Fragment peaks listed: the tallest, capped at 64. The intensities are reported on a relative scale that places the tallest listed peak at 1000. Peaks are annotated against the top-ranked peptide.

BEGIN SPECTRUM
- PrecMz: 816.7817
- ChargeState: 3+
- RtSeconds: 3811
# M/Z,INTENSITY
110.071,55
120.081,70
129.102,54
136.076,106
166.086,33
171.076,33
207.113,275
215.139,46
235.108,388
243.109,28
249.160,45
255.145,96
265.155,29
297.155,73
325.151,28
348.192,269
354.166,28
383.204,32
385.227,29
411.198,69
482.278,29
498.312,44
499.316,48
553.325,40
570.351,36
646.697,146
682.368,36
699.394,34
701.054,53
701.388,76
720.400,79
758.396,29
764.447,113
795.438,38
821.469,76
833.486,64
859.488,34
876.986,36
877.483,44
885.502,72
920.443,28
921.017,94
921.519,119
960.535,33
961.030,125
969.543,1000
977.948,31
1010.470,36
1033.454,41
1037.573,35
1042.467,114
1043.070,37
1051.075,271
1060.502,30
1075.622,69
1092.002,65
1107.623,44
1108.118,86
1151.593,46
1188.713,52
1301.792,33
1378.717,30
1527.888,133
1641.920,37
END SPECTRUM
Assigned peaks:
720.400 y6
833.486 y7 +L
1075.622 y9 +NK
1188.713 y10 +L
1301.792 y11 +L
1527.888 y13 +PE
764.447 y13++
1641.920 y14 +N
821.469 y14++
885.502 y15++ +Q
921.017 y16++ +A
969.543 y17++ +P
1051.075 y18++ +Y
701.054 y18+++
1107.623 y19++ +I
235.108 b2 +SF
348.192 b3 +I
876.986 y15-NH3++
960.535 y17-H2O++
961.030 y17-NH3++
207.113 a2
243.109 int(QN)
297.155 int(PAQ)
411.198 int(PAQN)
120.081 imm F
136.076 imm Y
701.388 y18+++ M+1
877.483 y15-NH3++ M+1
921.519 y16++ M+1
1108.118 y19++ M+1
Call: SFIYPAQNPELLNKLSQRKTT
Assignment confidence: 99%
Next best: none close
Chemical formula: C110H178N30O33 | Precursor error: +2.5 ppm | Bonds covered: 12 of 20 | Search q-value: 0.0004 | From protein: NAD(P) transhydrogenase, mitochondrial (NNT, Q13423) | Precursor neutral mass: 2447.323 Da | Order not fixed by the main ion series: S1-F2, P9-E10, N13-K14, S16-T21

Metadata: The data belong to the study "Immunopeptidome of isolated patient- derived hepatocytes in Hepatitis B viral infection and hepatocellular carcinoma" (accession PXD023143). organism=Homo sapiens. Experimental condition: extract: HLA-I bound peptides (immunoprecipitation). The samples were not digested with a protease. Spectra from Orbitrap Fusion Lumos, fragmentation method HCD.